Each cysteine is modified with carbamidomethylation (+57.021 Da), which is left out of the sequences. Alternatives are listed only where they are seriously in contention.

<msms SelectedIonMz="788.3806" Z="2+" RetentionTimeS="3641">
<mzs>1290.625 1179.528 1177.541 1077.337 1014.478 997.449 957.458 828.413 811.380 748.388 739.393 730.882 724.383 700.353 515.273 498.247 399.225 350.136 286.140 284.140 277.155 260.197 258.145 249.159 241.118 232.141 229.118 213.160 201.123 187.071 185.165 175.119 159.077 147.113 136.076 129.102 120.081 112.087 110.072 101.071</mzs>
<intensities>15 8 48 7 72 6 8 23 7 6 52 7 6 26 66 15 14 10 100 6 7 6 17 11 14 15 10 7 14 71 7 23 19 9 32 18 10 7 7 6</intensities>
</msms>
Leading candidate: DAVLYGEQGQPWGR
Assignment confidence: firm
Calculated mass: 1574.7478 Da | Error: -0.7 ppm | From protein: Integrin alpha-M (ITGAM, P11215) | Order not shown by the fragments: D1-A2, G9-Q10, P11-W12
Marked peaks:
- y1+, 175.119
- y2+, 232.141
- y4+, 515.273
- y6+, 700.353
- y7+, 828.413
- y8+, 957.458
- y9+, 1014.478
- y10+, 1177.541
- y11+, 1290.625
- b2+, 187.071
- b3+, 286.140
- b4+, 399.225
- y4-NH3+, 498.247
- y7-NH3+, 811.380
- y9-NH3+, 997.449
- a2+, 159.077
- a3+, 258.145
- internal-VL-CO, 185.165
- internal-VL, 213.160
- internal-LY-CO, 249.159
- internal-LY, 277.155
- internal-PW, 284.140
- internal-YGE, 350.136
- immonium Q, 101.071
- immonium R-NH3, 112.087
- immonium Y, 136.076

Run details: Sample organism: Homo sapiens. Experimental condition: material: primary macrophages; treatment: uninfected; time: 6 h; extract: phosphopeptide enrichment (iron affinity); method: Q Exactive positive DDA top10 HCD, 110 min gradient. The method of fragmentation was HCD.